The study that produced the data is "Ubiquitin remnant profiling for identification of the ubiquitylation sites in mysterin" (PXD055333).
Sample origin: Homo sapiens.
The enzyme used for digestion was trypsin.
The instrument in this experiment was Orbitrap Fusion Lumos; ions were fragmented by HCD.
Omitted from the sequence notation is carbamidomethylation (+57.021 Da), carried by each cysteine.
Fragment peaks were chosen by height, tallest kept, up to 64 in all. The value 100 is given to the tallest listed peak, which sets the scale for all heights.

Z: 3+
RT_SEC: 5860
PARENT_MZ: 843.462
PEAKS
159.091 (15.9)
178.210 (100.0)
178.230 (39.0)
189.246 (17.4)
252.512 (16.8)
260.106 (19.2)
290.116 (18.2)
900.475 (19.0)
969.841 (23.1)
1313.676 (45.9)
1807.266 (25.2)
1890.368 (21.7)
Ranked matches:
1) MQLSK(gg)LVTSLPSWALLTNHFK: weak, 45%
2) MQLSKLVTSLPSWALLTNHFK(gg): very weak, 15%
Too few site-determining ions to place the modification firmly.
Interpreted peaks under the best match:
mz,ion
159.091,imm(W)
260.106,b2
1313.676,y11